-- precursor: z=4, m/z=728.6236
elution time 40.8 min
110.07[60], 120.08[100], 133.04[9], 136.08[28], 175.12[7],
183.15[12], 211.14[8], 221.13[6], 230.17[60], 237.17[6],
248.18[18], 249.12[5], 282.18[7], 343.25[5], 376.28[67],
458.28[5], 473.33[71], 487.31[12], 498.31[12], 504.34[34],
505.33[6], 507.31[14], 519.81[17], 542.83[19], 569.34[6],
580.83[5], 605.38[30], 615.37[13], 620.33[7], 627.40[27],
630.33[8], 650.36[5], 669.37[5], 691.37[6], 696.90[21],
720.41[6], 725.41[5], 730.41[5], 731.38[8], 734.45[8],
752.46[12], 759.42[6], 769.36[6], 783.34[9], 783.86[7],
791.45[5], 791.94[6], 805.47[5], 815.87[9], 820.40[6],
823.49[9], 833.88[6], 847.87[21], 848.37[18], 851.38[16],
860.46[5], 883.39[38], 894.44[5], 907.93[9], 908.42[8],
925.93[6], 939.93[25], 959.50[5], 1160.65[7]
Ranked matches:
1. [TMT6plex]-K[Succinyl]GDTFSC[Carbamidomethyl]M[Oxidation]VGHEALPLAFTQK[TMT6plex] - 80%
2. [TMT6plex]-K[Succinyl]GDTFSC[Carbamidomethyl]MVGH[Oxidation]EALPLAFTQK[TMT6plex] - 10%
Protein: Immunoglobulin heavy constant alpha 1 (IGHA1, P01876); Protein positions: 307-327; Observed mass: 2910.465 Da
Identified fragments (top candidate):
y1 +K[TMT6plex]: 376.28
y2 +Q: 504.34
y3 +T: 605.38
y4 +F: 752.46
y5 +A: 823.49
b1 +[TMT6plex]-K[Succinyl]: 458.28
b3 +GD: 630.33
b4 +T: 731.38
b11^2: 783.34
b12^2 +E: 847.87
b13^2 +A: 883.39
b14^2 +L: 939.93
y5-18: 805.47
a2: 487.31
LP-28 internal: 183.15
LP internal: 211.14
TF-28 internal: 221.13
TF internal: 249.12
ALP internal: 282.18
H immonium: 110.07
F immonium: 120.08
C(cam) immonium: 133.04
tag ion: 230.17

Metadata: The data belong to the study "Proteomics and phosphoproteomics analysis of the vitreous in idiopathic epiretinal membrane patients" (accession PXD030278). Sample: Homo sapiens. Protein digestion was performed with trypsin. Fragmentation by HCD; spectra measured on Orbitrap Exploris 480.